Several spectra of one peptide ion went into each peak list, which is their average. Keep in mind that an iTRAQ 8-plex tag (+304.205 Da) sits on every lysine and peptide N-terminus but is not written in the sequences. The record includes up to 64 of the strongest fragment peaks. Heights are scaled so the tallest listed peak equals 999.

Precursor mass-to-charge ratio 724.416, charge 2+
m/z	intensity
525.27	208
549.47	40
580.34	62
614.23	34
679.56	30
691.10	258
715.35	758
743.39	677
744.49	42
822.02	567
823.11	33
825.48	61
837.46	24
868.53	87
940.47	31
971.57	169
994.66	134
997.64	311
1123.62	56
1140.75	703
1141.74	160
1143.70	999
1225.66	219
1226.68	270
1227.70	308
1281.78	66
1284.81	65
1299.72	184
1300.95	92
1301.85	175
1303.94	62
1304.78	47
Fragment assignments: 580.34 y2 +EK | 743.39 y3 +Y | 971.57 y5 +ID | 868.53 b5 | 997.64 b6 +E | 715.35 prec-H2O++ | 744.49 y3 isotope
Match: ATIDYEK
Probability correct: 90%
Molecular formula: C51[13C]14H106N14[15N]2O20
Share of listed intensity explained: 30%
Bonds covered: 4 of 6
Source protein: S-adenosylmethionine synthase 2 (SAM2, P17562)
Position in protein: 61-67
Species: Arabidopsis thaliana

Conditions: The origin of the sample is Arabidopsis thaliana. Fragmentation: CID. Fragment tolerance: 0.5 m/z.